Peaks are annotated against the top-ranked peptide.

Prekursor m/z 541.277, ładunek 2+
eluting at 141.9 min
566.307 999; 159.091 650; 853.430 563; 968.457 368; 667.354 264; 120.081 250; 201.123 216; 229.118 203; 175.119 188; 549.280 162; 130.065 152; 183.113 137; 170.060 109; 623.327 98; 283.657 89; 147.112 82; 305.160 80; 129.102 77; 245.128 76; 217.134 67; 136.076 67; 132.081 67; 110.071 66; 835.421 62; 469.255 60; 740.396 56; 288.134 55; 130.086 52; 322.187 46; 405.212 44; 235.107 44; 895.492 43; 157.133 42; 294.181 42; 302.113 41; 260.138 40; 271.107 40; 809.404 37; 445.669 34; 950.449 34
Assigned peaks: {"120.081": "F immonium", "159.091": "W immonium", "175.119": "y1", "201.123": "a2", "217.134": "int PF-CO", "229.118": "b2", "245.128": "int PF", "260.138": "int WT-CO", "283.657": "y4^2", "288.134": "int WT", "302.113": "int DW", "305.160": "y2-NH3", "322.187": "y2", "469.255": "y3", "549.280": "y4-NH3", "566.307": "y4", "667.354": "y5", "835.421": "y6-H2O", "853.430": "y6", "950.449": "y7-H2O", "968.457": "y7"}
Peptide matches:
* IDWTPFFR - confident, 99%
Chemical formula: C54H72N12O12; Theoretical neutral mass: 1080.5393 Da; Intensity explained: 78%; Measured neutral mass: 1080.539 Da; Residues the ladder does not order: none

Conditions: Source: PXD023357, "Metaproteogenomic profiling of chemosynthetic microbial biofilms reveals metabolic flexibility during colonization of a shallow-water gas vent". Recorded for this sample: organism: microbial mat metagenome (Epsilon- and Gammaproteobacteria); material: filamentous microbial biofilm; setting: shallow-water marine gas vent, about 3 m depth; extract: total protein, Laemmli buffer and urea, in-gel trypsin digest; method: label-free nanoLC-MS/MS, C18, Q Exactive HF, data-dependent acquisition. Protease used: trypsin.